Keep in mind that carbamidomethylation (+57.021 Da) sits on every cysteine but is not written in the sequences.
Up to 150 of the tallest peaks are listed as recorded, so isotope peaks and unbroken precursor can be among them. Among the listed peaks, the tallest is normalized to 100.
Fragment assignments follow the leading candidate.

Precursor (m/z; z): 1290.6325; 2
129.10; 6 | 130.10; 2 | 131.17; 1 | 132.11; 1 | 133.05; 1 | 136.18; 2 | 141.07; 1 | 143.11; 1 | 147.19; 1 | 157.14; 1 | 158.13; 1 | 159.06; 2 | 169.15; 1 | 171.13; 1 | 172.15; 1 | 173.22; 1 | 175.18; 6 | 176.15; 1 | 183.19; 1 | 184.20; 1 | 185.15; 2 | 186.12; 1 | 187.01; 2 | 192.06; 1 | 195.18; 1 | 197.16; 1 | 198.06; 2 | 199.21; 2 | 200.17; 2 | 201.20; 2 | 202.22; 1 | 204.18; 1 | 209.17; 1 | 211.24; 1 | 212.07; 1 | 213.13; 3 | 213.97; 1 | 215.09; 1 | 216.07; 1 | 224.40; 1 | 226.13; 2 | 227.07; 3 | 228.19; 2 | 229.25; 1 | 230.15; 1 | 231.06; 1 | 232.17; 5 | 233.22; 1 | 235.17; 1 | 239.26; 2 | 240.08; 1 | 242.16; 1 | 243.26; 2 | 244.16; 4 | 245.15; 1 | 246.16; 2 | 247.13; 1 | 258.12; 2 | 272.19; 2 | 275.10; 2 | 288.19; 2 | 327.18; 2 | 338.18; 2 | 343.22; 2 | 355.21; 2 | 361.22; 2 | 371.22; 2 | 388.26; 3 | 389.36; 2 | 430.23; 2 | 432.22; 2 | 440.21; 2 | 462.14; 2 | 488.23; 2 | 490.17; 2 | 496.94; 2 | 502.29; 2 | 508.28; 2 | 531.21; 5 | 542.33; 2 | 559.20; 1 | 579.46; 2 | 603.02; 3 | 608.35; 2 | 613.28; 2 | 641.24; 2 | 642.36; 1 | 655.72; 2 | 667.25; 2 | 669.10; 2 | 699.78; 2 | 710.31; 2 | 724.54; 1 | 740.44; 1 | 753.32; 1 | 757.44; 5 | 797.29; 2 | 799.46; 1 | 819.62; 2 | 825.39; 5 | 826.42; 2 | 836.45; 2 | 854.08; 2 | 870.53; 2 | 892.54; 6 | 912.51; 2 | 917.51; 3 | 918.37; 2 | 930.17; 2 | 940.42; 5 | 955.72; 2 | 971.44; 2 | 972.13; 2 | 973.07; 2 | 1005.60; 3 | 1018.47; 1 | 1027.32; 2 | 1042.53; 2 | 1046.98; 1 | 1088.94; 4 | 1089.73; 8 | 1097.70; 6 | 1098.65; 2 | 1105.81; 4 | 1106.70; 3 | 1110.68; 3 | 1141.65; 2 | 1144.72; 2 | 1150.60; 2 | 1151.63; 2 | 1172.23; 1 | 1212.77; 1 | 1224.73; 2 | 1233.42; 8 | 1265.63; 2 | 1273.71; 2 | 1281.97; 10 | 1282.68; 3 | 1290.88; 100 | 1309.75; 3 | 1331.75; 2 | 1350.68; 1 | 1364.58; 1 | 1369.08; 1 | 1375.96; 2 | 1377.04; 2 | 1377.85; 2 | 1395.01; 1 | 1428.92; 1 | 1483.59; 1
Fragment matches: 175.18 [y1+], 232.17 [y2+], 361.22 [y3+], 531.21 [y5+], 757.44 [y7+], 1097.70 [y10+], 1212.77 [y11+], 1428.92 [y13+], 1233.42 [y21++], 272.19 [b2+], 710.31 [b5+], 825.39 [b6+], 940.42 [b7+], 1483.59 [b12+], 157.14 [y1-H2O+], 343.22 [y3-H2O+], 244.16 [a2+], 1281.97 [parent-H2O++], 136.18 [Imm-Y], 826.42 [b6+ isotope], 1098.65 [y10+ isotope]
Assignment: DRYFQDDVLSEDKLVPEGIEGR - 98%
Elemental formula: C112H174N30O40
Calculated mass: 2579.2504 Da
Precursor error: +0.0 ppm
Share of listed intensity explained: 19%
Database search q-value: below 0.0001
Protein: Inosine-5'-monophosphate dehydrogenase (guaB, I7G4D6)
Residues: 477-498
Species: Mycolicibacterium smegmatis
Order taken from the database: Y3-Q5, V8-L9, S10-E11, K13-V15, P16-E17, G18-I19

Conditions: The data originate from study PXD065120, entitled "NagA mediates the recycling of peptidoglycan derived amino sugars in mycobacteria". This one is from Mycolicibacterium smegmatis. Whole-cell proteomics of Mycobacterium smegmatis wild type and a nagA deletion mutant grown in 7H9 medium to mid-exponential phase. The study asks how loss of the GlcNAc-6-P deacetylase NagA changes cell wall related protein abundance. Experimental condition: material: whole cells; medium: Middlebrook 7H9; time: mid-exponential phase (OD600 0.8); genotype: wild type. The peptides come from proteins digested with trypsin. Tandem mass spectra were obtained on Orbitrap Fusion. Low-resolution MS/MS; allow 0.5 m/z on fragment masses.